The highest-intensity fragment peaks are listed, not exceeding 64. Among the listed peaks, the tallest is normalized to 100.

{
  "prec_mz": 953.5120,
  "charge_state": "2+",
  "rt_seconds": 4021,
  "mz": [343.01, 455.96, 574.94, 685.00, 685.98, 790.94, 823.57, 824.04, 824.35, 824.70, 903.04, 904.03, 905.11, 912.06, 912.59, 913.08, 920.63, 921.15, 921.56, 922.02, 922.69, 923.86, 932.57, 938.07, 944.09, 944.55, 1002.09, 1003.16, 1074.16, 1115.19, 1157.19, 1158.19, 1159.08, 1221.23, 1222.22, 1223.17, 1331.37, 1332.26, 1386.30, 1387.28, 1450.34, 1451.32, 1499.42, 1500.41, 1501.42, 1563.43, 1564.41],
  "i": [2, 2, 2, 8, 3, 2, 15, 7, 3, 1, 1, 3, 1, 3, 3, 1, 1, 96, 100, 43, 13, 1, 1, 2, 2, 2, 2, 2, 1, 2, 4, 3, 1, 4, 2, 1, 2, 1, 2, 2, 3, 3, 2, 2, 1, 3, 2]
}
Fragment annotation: y5 (574.94) | y8 +LSE (904.03) | y11 +M[Oxidation]AV (1221.23) | y14 +GGD (1450.34) | y15 +I (1563.43) | b2 +[TMT6plex]-II (455.96) | b5 +GGD (685.00) | b11 (1331.37) | precursor-H2O 2+ (944.09) | y8 iso1 (905.11) | y11 iso1 (1222.22) | b11 iso1 (1332.26) | y14 iso1 (1451.32) | y15 iso1 (1564.41)
Peptide: [TMT6plex]-IIGGDM[Oxidation]AVLSEAELSR, probable, 90%
Modifications: a TMT 6/10/11-plex tag on the N-terminus and oxidation on M6; Chemical formula: C78[13C]4H141N20[15N]O28S; Precursor mass error: +0.7 ppm; Share of listed intensity explained: 11%; Protein match: Papilin (PAPLN, O95428); Location: 994-1009; Species: Homo sapiens; Residues whose order the peaks leave open: G3-D5, M6-V8, L9-E11, A12-R16

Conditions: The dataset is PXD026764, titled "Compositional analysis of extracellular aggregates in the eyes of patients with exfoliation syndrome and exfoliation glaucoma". Sample species: Homo sapiens. enzyme=trypsin. The measurements used Orbitrap Fusion as the mass spectrometer and CID for fragmentation. Fragment m/z values are accurate only to about 0.5.